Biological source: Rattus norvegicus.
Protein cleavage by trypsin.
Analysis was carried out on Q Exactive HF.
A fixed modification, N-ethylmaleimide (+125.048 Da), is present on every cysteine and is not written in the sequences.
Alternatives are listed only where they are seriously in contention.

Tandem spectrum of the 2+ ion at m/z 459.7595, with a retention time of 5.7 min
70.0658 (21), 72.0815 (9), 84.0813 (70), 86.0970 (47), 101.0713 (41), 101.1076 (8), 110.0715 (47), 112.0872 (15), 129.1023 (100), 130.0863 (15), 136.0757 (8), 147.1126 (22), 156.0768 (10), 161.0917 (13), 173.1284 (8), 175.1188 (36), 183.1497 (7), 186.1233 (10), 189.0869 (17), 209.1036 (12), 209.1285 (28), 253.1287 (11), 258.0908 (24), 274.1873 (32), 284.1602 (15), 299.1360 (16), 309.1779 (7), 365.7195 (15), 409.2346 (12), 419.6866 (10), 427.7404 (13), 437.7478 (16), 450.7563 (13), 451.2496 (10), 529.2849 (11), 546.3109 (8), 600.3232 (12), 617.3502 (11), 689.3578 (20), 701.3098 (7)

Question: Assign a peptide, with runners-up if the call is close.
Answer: TSLAGTGRR (0.99)

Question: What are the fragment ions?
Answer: 86.0970 [immonium L/I], 112.0872 [immonium R-17], 161.0917 [a2], 175.1188 [y1], 189.0869 [b2], 284.1602 [b3-18], 309.1779 [y6^2], 365.7195 [y7^2], 409.2346 [y8^2], 450.7563 [precursor-18^2], 451.2496 [precursor-17^2], 529.2849 [y5-17], 546.3109 [y5], 600.3232 [y6-17], 617.3502 [y6]

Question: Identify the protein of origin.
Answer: Myosin-binding protein C, cardiac-type (Mybpc3, P56741), residues 278 to 286.

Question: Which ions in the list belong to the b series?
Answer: b2.

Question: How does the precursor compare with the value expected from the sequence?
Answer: m/z (calc) = 459.7594; error = +0.2 ppm.